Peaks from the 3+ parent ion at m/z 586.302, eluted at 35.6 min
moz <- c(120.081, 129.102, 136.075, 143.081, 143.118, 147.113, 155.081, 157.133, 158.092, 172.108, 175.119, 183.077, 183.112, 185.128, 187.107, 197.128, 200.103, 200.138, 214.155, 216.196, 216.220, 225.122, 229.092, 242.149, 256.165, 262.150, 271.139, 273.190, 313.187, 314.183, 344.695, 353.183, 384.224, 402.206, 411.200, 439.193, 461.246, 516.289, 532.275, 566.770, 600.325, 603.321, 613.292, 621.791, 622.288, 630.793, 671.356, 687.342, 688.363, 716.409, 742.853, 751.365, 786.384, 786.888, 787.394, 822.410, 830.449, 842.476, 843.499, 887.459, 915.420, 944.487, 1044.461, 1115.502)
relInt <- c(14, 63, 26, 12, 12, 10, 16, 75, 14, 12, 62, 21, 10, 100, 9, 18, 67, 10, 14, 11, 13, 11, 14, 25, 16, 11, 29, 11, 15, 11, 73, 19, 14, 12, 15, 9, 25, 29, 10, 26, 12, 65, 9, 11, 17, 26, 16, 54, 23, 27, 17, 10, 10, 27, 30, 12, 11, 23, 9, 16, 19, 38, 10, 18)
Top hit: LAAQLQAEEDARAQSR 0.99
Modifications: none
Chemical formula: C71H121N25O27
Calculated monoisotopic mass: 1755.8864 Da
Explained intensity: 60%
Bond coverage: 11 of 15
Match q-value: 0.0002
Order taken from the database: A7-E9, A11-R12, A13-Q14
Peak assignments: int. AA 143.081; a2 157.133; y1-NH3 158.092; int. AQ-CO 172.108; y1 175.119; b2 185.128; int. AQ 200.103; int. QL-CO 214.155; int. QL 242.149; b3 256.165; y2 262.150; int. AAQ 271.139; int. AQL 313.187; y6++ 344.695; b4 384.224; y7++ 402.206; y4 461.246; y10++ 566.770; y5-NH3 600.325; y11-H2O++ 621.791; y11-NH3++ 622.288; y11++ 630.793; y6-NH3 671.356; y12++ 687.342; y13-NH3++ 742.853; y13++ 751.365; y7-NH3 786.384; y14++ 786.888; y14++ isotope 787.394; y15++ 822.410; y8-NH3 915.420; y9-NH3 1044.461; y10-NH3 1115.502

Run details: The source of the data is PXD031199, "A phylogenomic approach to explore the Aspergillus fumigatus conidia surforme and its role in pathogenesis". Sample details: material: conidial surface peptides (trypsin shaving); medium: potato dextrose agar. enzyme=trypsin. The spectra were recorded on Q Exactive HF.